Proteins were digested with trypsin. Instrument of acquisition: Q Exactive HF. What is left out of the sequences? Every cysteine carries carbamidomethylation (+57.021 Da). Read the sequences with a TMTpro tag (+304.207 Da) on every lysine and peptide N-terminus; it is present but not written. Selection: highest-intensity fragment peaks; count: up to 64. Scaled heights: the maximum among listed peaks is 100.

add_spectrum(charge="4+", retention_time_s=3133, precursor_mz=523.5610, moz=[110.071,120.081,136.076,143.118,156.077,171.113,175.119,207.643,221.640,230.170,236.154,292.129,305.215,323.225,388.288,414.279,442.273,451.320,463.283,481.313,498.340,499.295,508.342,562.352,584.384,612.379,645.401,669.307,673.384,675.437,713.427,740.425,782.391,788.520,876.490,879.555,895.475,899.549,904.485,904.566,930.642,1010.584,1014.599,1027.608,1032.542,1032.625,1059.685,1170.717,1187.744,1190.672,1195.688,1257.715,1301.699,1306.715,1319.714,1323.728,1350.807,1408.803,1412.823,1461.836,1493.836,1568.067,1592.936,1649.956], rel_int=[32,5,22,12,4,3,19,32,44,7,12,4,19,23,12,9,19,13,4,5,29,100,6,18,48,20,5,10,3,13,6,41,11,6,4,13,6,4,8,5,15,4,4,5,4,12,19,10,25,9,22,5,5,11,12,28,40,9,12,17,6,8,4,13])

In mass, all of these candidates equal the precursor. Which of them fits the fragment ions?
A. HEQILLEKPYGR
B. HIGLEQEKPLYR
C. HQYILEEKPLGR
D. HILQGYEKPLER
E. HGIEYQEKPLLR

The peptide is HGIEYQEKPLLR (E).

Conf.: 99%
Peak assignments: imm(H) at 110.071 | imm(Y) at 136.076 | int(GI-CO) at 143.118 | int(GI) at 171.113 | y1 at 175.119 | b1++ at 221.640 | int(YQ) at 292.129 | cleaved tag at 305.215 | a1 at 414.279 | b1 at 442.273 | y4-NH3 at 481.313 | y4 at 498.340 | b2 at 499.295 | a3 at 584.384 | b3 at 612.379 | y9++ at 740.425 | a5 at 876.490 | b5 at 904.485 | y5 at 930.642 | b6 at 1032.542 | y6 at 1059.685 | y7-NH3 at 1170.717 | y7 at 1187.744 | y8 at 1350.807 | y9-H2O at 1461.836 | y10 at 1592.936 | y11 at 1649.956
Looks chimeric with: GTVIIIANHGDR (3+, m/z 523.97): b2 at 463.283 | b3 at 562.352 | y6 at 669.307 | b4 at 675.437 | y7 at 782.391 | b5 at 788.520 | y8 at 895.475